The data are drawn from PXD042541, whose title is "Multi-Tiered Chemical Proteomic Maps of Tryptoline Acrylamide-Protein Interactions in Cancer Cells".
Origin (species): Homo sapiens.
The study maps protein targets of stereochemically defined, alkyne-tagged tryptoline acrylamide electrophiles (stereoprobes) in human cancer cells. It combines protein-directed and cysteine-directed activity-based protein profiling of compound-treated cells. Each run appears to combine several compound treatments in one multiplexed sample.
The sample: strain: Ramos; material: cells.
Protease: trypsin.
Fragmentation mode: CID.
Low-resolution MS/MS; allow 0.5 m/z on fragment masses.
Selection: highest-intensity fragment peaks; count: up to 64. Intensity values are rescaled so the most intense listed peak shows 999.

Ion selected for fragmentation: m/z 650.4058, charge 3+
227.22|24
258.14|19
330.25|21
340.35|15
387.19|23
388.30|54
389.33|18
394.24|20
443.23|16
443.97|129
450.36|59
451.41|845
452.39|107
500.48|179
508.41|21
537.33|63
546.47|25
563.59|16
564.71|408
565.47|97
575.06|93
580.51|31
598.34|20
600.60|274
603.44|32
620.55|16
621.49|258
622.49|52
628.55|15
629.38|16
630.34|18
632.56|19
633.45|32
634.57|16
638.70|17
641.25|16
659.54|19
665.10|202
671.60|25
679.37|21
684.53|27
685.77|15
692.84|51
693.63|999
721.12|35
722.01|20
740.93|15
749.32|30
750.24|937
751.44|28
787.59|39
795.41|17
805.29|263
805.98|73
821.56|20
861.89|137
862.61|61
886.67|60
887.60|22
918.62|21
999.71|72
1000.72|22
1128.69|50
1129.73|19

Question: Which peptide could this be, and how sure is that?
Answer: {"[TMTpro]-QILQVIEAEGLK[TMTpro]": 0.99}

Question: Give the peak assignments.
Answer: 443.97 = b5²⁺; 451.41 = y1; 452.39 = y1 13C; 500.48 = b6²⁺; 564.71 = b7²⁺ or y2; 600.60 = b8²⁺; 603.44 = y3-H2O; 621.49 = y3; 622.49 = y3 13C; 659.54 = b3; 665.10 = b9²⁺; 684.53 = b10-H2O²⁺; 693.63 = b10²⁺; 750.24 = b11²⁺; 787.59 = b4; 886.67 = b5; 887.60 = b5 13C; 999.71 = b6; 1000.72 = b6 13C; 1128.69 = b7; 1129.73 = b7 13C